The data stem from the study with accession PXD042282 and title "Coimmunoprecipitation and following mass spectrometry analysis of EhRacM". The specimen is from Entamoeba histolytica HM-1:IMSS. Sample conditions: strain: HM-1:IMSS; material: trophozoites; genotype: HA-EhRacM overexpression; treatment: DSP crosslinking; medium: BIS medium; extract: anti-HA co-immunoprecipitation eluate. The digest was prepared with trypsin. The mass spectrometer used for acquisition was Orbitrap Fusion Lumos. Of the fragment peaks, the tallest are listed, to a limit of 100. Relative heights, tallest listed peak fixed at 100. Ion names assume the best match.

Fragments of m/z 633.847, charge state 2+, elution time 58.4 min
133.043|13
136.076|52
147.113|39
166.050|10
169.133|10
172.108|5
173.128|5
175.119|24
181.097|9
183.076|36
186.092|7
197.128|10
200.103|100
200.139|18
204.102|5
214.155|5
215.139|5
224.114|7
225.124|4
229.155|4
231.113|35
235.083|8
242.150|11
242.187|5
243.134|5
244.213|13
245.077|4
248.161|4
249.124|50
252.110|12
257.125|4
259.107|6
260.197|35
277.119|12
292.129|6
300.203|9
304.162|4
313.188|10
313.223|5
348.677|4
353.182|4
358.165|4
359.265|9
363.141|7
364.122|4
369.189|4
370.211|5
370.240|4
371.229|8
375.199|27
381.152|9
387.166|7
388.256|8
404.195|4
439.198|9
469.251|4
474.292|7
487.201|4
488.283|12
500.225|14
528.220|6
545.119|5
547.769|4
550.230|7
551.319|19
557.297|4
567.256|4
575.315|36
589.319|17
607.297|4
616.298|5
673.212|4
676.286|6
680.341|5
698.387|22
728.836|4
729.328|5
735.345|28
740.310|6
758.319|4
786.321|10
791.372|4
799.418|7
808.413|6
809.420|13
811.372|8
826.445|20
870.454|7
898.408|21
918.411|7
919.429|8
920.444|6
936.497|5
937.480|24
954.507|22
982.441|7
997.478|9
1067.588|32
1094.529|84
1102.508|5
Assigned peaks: 200.103 (b2+), 136.076 (Imm-Y), 147.113 (y1+), 183.076 (b2-NH3+), 260.197 (y2+), 1067.588 (y8+), 937.480 (y7-NH3+), 954.507 (y7+), 698.387 (y5+), 826.445 (y6+), 551.319 (y4+), 809.420 (y6-NH3+), 313.188 (b3+), 439.198 (int(QFY)), 388.256 (y3+), 371.229 (y3-NH3+), 370.211 (int(QIQ)), 172.108 (a2+), 242.187 (y2-H2O+), 567.256 (int(QQFY)), 404.195 (int(QQF))
Best match: AQIQQFYQLK, secure
Modifications: none | Molecular formula: C59H91N15O16 | Monoisotopic mass: 1265.6768 Da | Matched intensity: 37% | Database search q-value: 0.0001 | From protein: VASt domain-containing protein (EHI_024350, C4M0I0) | Location: 468-477 | Protein's organism: Entamoeba histolytica | Measured neutral mass: 1265.679 Da | Residues whose order the peaks leave open: A1-Q2
Apparently also in the isolation window: EFFENHPVYC[+57.0215]SIAER/3 at m/z 633.29, with 175.119 (y1+), 277.119 (b2+), 304.162 (y2+), 375.199 (y3+), 488.283 (y4+), 575.315 (y5+), 735.345 (y6+), 898.408 (y7+), 997.478 (y8+), 1094.529 (y9+)